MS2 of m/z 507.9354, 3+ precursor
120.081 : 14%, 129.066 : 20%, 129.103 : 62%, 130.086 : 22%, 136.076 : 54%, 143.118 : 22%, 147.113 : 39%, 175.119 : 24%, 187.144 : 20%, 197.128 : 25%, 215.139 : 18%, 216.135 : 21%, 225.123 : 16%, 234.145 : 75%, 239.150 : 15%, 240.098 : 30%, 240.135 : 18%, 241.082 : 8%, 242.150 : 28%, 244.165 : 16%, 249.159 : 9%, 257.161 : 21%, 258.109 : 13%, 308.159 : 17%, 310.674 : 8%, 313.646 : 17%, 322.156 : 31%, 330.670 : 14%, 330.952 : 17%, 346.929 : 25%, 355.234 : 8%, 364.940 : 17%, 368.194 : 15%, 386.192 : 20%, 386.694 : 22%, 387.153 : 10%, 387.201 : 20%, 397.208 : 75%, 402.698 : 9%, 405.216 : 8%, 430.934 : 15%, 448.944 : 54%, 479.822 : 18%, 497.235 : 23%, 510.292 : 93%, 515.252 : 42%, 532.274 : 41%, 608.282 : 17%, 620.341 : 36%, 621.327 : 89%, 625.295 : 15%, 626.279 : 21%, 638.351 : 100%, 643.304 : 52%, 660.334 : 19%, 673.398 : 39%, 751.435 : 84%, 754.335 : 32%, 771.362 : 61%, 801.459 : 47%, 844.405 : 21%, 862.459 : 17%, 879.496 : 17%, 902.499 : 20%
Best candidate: KQQ(+0.98)EQQLQLYSK
ID confidence: moderate, 70%
Lower-ranked matches: KQQEQ(+0.98)QLQLYSK, very weak, 25%
Positional isomers that this scan does not fully resolve.
Protein's organism: Homo sapiens
Observed mass: 1520.784 Da
Peak identities for the first candidate: 147.113: y1, 234.145: y2, 397.208: y3, 510.292: y4, 638.351: y5, 751.435: y6, 879.496: y7, 257.161: b2, 515.252: b4, 643.304: b5, 322.156: b5²⁺, 771.362: b6, 129.103: y1-H2O, 130.086: y1-NH3, 216.135: y2-H2O, 620.341: y5-H2O, 621.327: y5-NH3, 310.674: y5-H2O²⁺, 862.459: y7-NH3, 239.150: b2-H2O, 240.135: b2-NH3, 120.081: b2-H2O²⁺, 368.194: b3-H2O, 497.235: b4-H2O, 625.295: b5-H2O, 626.279: b5-NH3, 313.646: b5-NH3²⁺, 754.335: b6-NH3, 242.150: internal-QL, 258.109: internal-QQ(+0.98), 355.234: internal-LQL, 387.153: internal-QQ(+0.98)E, 405.216: internal-QLY, 136.076: immonium Y

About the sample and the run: The sample under study is from Homo sapiens. Enzymatic digestion was performed using trypsin. The data were collected using HCD fragmentation.